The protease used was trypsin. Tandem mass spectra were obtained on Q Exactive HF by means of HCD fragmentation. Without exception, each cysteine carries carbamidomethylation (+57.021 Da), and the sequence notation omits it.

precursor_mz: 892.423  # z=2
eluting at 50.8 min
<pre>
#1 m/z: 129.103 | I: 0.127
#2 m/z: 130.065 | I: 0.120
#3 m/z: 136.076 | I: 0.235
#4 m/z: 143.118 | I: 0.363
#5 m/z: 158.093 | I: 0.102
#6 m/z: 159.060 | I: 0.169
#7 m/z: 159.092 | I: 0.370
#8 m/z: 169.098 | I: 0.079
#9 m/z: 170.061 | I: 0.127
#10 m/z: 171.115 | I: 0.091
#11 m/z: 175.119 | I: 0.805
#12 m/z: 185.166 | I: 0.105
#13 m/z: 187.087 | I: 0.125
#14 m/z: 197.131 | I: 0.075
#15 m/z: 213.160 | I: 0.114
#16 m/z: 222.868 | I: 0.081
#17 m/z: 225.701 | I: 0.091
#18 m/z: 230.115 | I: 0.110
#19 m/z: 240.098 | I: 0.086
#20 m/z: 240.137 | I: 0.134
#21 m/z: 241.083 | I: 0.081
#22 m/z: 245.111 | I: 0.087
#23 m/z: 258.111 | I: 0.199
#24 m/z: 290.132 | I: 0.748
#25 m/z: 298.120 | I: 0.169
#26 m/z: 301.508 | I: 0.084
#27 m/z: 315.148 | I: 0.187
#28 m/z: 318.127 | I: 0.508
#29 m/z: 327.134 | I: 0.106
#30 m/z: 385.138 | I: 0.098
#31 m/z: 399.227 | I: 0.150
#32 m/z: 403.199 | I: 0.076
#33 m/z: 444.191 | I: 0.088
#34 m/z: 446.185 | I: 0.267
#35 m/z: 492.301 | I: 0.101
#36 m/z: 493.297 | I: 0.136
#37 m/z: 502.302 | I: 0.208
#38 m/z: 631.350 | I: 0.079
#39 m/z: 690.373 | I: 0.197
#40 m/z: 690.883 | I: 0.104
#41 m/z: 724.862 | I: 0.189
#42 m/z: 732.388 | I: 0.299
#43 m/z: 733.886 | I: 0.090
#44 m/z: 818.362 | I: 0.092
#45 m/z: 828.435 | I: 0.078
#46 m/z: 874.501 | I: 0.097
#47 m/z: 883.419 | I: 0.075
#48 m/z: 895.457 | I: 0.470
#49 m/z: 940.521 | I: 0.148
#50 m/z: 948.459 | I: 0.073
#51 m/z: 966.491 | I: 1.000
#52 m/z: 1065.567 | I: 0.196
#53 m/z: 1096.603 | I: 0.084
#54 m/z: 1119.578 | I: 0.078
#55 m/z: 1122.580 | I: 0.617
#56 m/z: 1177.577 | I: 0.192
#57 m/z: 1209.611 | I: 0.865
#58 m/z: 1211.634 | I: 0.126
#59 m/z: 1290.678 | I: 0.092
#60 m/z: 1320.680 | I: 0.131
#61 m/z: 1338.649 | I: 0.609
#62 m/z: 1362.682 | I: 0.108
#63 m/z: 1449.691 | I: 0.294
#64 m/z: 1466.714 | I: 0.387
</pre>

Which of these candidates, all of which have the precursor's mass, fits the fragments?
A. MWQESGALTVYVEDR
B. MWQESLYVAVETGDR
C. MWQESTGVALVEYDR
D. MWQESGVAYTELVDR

D, namely MWQESGVAYTELVDR.

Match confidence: 0.99
Interpreted peaks: {"imm. Y": 136.08, "internal-VA-CO": 143.12, "y1-NH3": 158.09, "imm. W": 159.09, "internal-VA": 171.12, "y1": 175.12, "internal-LV-CO": 185.17, "internal-LV": 213.16, "internal-QE-CO": 230.12, "internal-QE-H2O": 240.10, "internal-QE": 258.11, "a2": 290.13, "internal-WQ": 315.15, "b2": 318.13, "internal-WQE": 444.19, "b3": 446.19, "y4": 502.30, "y5": 631.35, "y13-H2O++": 724.86, "y6": 732.39, "b7": 818.36, "parent-H2O++": 883.42, "y7": 895.46, "y8": 966.49, "y9": 1065.57, "y10": 1122.58, "y11": 1209.61, "y12": 1338.65, "y13-NH3": 1449.69, "y13": 1466.71}